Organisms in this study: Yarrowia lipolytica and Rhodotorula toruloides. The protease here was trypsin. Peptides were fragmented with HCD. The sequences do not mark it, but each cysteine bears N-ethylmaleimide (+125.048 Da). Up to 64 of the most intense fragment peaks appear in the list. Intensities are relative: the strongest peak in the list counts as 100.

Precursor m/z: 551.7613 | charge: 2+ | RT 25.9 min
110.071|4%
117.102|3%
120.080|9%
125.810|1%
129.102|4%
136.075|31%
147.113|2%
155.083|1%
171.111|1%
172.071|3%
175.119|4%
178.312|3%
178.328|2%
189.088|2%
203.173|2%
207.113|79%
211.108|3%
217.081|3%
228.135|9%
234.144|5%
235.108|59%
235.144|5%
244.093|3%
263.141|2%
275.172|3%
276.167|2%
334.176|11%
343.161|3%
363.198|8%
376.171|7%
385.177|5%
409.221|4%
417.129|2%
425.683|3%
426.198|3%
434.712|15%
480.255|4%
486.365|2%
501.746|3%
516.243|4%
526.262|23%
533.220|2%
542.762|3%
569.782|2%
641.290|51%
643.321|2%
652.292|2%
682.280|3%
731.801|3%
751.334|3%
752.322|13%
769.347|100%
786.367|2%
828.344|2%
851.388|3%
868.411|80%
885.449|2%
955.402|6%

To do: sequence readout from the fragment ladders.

The neutral mass of the precursor (m/z 551.7613, 2+) is 1101.508 Da.

y series, read from the C-terminus, beginning at water plus a proton (19.018):
y1 175.119: +156.101 = R
y2 276.167: +101.048 = T
y3 363.198: +87.031 = S
y4 526.262: +163.064 = Y
y5 641.290: +115.028 = D
y6 769.347: +128.057 = Q
y7 868.411: +99.064 = V
Gap between the last y ion and the whole peptide (MH+): 234.10 = a gap, perhaps A + Y, or F + S, or H + P

b series | from N-terminus | start H+ (1.007):
b2 235.108: +234.101 = a gap, perhaps A + Y, or F + S, or H + P
b3 334.176: +99.068 = V

From these steps alone: <gap 234.101>VQDYSTR.

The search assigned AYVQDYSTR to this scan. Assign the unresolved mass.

234.101 Da is AY, whose residues add up to 234.100.
Calculated mass 1101.509 Da; observed 1101.508 Da.

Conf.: secure, 99%
Annotated peaks:
175.119,y1
276.167,y2
363.198,y3
526.262,y4
641.290,y5
769.347,y6
385.177,y6^2
868.411,y7
434.712,y7^2
516.243,y8^2
235.108,b2
334.176,b3
751.334,y6-H2O
752.322,y6-NH3
376.171,y6-H2O^2
851.388,y7-NH3
426.198,y7-NH3^2
207.113,a2
542.762,parent-H2O^2
189.088,int(ST)
228.135,int(VQ)
235.144,int(YV-CO)
244.093,int(QD)
263.141,int(YV)
343.161,int(VQD)
136.075,imm. Y